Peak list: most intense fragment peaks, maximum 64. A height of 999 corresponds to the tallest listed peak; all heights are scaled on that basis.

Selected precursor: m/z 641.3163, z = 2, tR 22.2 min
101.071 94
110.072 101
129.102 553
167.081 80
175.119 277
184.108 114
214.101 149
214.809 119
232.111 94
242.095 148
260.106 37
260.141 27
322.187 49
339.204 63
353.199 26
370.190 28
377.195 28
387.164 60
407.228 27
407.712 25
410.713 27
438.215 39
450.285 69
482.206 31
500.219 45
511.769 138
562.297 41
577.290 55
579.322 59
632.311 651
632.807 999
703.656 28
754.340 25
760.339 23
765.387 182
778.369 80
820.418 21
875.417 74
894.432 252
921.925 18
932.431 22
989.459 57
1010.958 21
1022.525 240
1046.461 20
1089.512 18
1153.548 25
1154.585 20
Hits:
1. QMKEDAEKFR (99%)
Mods: none | Molecular formula: C54H88N16O18S | Error: -0.2 ppm | Explained intensity: 65% | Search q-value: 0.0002 | Protein match: Chromosome-associated kinesin KIF4 (Kif4, P33174) | Protein's organism: Mus musculus | Neutral mass: 1280.618 Da | Order not fixed by the main ion series: D5-A6
Ion assignments:
101.071 94 a1
110.072 101 ?
129.102 553 ?
167.081 80 ?
175.119 277 y1
184.108 114 ?
214.101 149 ?
214.809 119 ?
232.111 94 a2
242.095 148 b2-H2O
260.106 37 b2
260.141 27 int MK
322.187 49 y2
339.204 63 ?
353.199 26 ?
370.190 28 b3-H2O
377.195 28 ?
387.164 60 ?
407.228 27 ?
407.712 25 ?
410.713 27 ?
438.215 39 ?
450.285 69 y3
482.206 31 ?
500.219 45 b4-NH3
511.769 138 y8++
562.297 41 y4-NH3
577.290 55 y9++
579.322 59 y4
632.311 651 precursor-H2O++
632.807 999 precursor-NH3++
703.656 28 ?
754.340 25 ?
760.339 23 ?
765.387 182 y6
778.369 80 ?
820.418 21 ?
875.417 74 ?
894.432 252 y7
921.925 18 ?
932.431 22 ?
989.459 57 ?
1010.958 21 ?
1022.525 240 y8
1046.461 20 ?
1089.512 18 b9-H2O
1153.548 25 ?
1154.585 20 ?

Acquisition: This one is from Mus musculus. The study asks how the Xist-binding protein SPEN mediates gene silencing during X-chromosome loss of activity in mouse embryos and embryonic stem cells. Proteomics after GFP-trap pull-down from nuclear extracts was used to identify protein partners of SPEN's SPOC domain. The digest was prepared with trypsin. Spectra from Q Exactive HF-X, fragmentation method HCD.